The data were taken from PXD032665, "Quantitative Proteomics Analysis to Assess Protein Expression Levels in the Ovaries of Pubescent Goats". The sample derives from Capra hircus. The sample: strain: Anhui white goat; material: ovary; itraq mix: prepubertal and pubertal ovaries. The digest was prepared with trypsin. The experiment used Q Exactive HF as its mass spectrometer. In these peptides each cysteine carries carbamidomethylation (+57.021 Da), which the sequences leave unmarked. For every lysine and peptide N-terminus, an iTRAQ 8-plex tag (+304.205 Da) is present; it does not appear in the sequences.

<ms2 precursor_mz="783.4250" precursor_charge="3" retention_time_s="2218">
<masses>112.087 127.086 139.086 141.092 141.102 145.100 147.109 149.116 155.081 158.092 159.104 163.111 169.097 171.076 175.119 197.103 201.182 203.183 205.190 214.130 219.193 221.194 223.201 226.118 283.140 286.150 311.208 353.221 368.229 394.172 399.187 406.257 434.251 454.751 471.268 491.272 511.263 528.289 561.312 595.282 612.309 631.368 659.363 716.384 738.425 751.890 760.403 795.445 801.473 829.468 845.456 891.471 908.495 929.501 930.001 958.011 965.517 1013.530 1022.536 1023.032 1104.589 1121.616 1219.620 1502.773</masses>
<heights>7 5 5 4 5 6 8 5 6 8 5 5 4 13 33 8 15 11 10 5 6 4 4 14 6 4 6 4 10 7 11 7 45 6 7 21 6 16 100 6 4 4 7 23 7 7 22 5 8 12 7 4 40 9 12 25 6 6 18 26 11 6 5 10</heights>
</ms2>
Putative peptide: EGPAGLP(+15.99)GIDGRP(+15.99)GPIGPAGAR
Est. probability: 0.70
Also possible: anything else 0.30
Observed mass: 2347.253 Da
Peak assignments: 561.312 [y12++], 434.251 [b1], 908.495 [y10], 175.119 [y1], 958.011 [y21++], 716.384 [b5], 760.403 [y16++], 491.272 [b2], 528.289 [y6], 226.118 [GPA internal], 171.076 [P(+15.99)G internal], 930.001 [y20++ 13C], 829.468 [b6], 399.187 [P(+15.99)GID internal], 1104.589 [y12-NH3], 1502.773 [y16-NH3], 929.501 [y20++], 801.473 [a6], 158.092 [y1-NH3], 112.087 [R-NH3 immonium], 751.890 [y16-NH3++], 659.363 [b4], 845.456 [y18++], 471.268 [y5], 738.425 [y8], 406.257 [a1], 511.263 [y6-NH3], 1121.616 [y12], 283.140 [GPAG internal], 454.751 [y10++], 155.081 [GP internal], 127.086 [GP-CO internal], 795.445 [y9], 214.130 [GR internal], 1219.620 [y13-NH3], 141.102 [PA-CO internal], 286.150 [y3-NH3], 891.471 [y10-NH3], 631.368 [a4], 612.309 [P(+15.99)GIDGR internal], 169.097 [PA internal]